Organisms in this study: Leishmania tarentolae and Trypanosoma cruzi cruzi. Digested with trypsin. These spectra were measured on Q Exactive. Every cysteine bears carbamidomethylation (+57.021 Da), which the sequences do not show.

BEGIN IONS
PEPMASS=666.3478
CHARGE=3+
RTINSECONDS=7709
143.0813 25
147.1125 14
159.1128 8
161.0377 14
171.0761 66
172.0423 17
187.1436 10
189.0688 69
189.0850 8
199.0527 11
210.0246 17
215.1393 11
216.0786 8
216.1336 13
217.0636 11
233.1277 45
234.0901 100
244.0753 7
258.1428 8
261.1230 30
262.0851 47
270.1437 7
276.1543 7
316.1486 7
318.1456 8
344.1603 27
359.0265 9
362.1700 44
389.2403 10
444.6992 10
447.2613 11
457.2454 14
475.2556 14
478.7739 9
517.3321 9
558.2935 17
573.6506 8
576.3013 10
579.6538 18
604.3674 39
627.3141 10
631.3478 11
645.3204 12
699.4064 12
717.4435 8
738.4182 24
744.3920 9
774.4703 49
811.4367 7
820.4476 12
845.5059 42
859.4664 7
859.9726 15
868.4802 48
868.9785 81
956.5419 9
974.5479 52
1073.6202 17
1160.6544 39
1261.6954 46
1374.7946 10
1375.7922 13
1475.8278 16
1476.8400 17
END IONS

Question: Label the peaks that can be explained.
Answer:
m/z 147.1125: y1+
m/z 171.0761: TS-H2O internal
m/z 187.1436: TL-CO internal
m/z 189.0850: TS internal
m/z 215.1393: TL internal
m/z 216.1336: SK internal
m/z 233.1277: PY-CO internal
m/z 234.0901: a2+
m/z 244.0753: b2-H2O+
m/z 258.1428: y2-H2O+
m/z 261.1230: PY internal
m/z 262.0851: b2+
m/z 276.1543: y2+
m/z 316.1486: SVE internal
m/z 344.1603: TPY-H2O internal
m/z 362.1700: TPY internal
m/z 389.2403: y3+
m/z 475.2556: PYTL internal
m/z 478.7739: y9-H2O++
m/z 517.3321: y4+
m/z 576.3013: PYTLT internal
m/z 604.3674: y5+
m/z 631.3478: y12++
m/z 717.4435: y6+
m/z 738.4182: y14++
m/z 774.4703: y7+
m/z 811.4367: y15-NH3++
m/z 845.5059: y8+
m/z 859.4664: y16-H2O++
m/z 859.9726: y16-NH3++
m/z 868.4802: y16++
m/z 868.9785: y16++ 13C
m/z 956.5419: y9-H2O+
m/z 974.5479: y9+
m/z 1073.6202: y10+
m/z 1160.6544: y11+
m/z 1261.6954: y12+
m/z 1374.7946: y13+
m/z 1375.7922: y13+ 13C
m/z 1475.8278: y14+
m/z 1476.8400: y14+ 13C

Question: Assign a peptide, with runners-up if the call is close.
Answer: CTPYTLTSVEAGISKLEK [0.99]

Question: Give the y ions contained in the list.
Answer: y1, y2, y3, y4, y5, y6, y7, y8, y9, y10, y11, y12, y13, y14 and y16.

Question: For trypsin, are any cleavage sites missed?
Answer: Count: 1. Location: after K15.